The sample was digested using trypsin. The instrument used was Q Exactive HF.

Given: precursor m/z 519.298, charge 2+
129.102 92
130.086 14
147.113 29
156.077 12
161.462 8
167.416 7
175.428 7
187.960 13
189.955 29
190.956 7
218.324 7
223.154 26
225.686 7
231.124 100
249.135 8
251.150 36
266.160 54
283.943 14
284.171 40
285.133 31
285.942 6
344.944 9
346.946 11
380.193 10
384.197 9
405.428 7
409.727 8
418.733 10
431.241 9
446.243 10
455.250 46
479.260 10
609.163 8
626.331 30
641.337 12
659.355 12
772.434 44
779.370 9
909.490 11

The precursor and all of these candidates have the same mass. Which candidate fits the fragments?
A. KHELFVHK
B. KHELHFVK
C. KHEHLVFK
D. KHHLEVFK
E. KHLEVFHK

Selected: E, KHLEVFHK. Counting the matched b and y ions gives 7 for A, 6 for B, 6 for C, 6 for D and 9 for E.

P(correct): 0.99
Labelled peaks: 129.102 y1-H2O | 130.086 y1-NH3 | 147.113 y1 | 249.135 b2-NH3 | 266.160 b2 | 284.171 y2 | 380.193 int. HLE | 431.241 y3 | 446.243 b7(2+) | 455.250 y7(2+) | 479.260 int. HLEV | 641.337 y5-H2O | 659.355 y5 | 772.434 y6 | 909.490 y7